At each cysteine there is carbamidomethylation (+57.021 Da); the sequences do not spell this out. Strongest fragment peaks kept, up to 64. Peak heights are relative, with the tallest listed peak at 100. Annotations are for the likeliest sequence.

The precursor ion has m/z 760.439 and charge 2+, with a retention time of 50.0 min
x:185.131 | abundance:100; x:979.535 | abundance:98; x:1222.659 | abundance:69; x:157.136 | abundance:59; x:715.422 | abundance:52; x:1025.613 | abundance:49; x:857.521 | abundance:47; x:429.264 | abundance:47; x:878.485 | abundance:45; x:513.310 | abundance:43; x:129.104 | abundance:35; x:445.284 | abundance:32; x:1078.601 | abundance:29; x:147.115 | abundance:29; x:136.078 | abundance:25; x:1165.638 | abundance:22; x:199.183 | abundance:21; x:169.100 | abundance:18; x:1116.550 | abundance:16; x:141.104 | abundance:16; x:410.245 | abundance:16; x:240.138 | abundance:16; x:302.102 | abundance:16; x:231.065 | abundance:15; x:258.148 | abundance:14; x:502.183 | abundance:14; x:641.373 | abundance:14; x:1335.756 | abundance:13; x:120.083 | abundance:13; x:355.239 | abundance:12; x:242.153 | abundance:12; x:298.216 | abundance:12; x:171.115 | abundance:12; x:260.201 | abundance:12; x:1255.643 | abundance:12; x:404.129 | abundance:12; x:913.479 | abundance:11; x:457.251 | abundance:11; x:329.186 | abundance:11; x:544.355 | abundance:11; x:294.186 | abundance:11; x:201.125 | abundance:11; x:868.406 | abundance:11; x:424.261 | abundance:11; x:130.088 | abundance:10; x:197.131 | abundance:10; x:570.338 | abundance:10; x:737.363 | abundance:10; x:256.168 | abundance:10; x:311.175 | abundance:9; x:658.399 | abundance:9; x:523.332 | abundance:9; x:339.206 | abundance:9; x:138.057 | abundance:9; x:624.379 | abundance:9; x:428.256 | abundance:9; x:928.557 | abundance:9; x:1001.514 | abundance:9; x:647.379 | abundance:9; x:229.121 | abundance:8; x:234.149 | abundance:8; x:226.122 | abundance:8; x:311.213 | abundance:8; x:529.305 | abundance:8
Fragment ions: 185.131 -> b2+; 979.535 -> y9+; 1222.659 -> y12+; 157.136 -> a2+; 715.422 -> y7+; 878.485 -> y8+; 129.104 -> y1-H2O+; 445.284 -> y4+; 1078.601 -> y10+; 147.115 -> y1+; 136.078 -> imm(Y); 1165.638 -> y11+; 240.138 -> int(IGS-H2O); 258.148 -> int(IGS); 641.373 -> y6-NH3+; 1335.756 -> y13+; 355.239 -> b4+; 242.153 -> int(QL); 298.216 -> b3+; 171.115 -> int(IG); 260.201 -> y2+; 544.355 -> y5+; 201.125 -> int(VT); 424.261 -> b5-H2O+; 130.088 -> y1-NH3+; 658.399 -> y6+; 523.332 -> b6-H2O+; 624.379 -> b7-H2O+; 428.256 -> y4-NH3+
First choice: ALIGSVTYGNVGQLK - secure, 99%
Modified residues: none | Chemical formula: C68H114N18O21 | Calculated mass: 1518.8406 Da | Share of listed intensity explained: 59% | Cleavages seen: 12 of 14 | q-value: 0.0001 | Taxon: Carnobacterium maltaromaticum | Precursor neutral mass: 1518.863 Da

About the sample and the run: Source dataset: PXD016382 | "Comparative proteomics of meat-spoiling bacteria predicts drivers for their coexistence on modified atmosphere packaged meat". Recorded for this sample: material: bacterial cells; medium: meat simulation medium; time: exponential growth phase. Proteins were digested with trypsin. These are HCD spectra acquired on Q Exactive HF-X.